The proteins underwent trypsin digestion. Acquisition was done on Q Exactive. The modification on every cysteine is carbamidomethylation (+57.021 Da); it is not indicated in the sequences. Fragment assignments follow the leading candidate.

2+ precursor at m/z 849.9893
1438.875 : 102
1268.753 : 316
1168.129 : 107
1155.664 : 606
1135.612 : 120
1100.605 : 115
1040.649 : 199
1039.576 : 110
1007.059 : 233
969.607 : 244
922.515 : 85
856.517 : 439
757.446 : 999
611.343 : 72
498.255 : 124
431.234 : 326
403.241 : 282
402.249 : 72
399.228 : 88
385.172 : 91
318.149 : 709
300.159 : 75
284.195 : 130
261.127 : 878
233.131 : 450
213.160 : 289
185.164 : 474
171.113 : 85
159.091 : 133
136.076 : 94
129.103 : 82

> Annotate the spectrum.
129.103 [y1-H2O] | 171.113 [int. LG] | 185.164 [int. IV-CO] | 213.160 [int. IV] | 233.131 [a2] | 261.127 [b2] | 300.159 [int. IDA] | 318.149 [b3] | 385.172 [int. PSAE] | 399.228 [int. GLID] | 403.241 [a4] | 431.234 [b4] | 498.255 [int. PSAEL] | 611.343 [int. PSAELL] | 757.446 [y7] | 856.517 [y8] | 969.607 [y9] | 1040.649 [y10] | 1155.664 [y11] | 1268.753 [y12]

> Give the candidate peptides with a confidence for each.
{"M(ox)LGLIDAIVPSAELLK": 0.99}

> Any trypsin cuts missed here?
None present.

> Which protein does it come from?
Uncharacterized protein (A0A3Q7I313), residues 176 to 191.

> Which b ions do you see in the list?
b2, b3 and b4.

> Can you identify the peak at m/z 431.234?
The peak at m/z 431.234 is assigned to b4, which represents the first 4 residues (MLGL), charge 1+.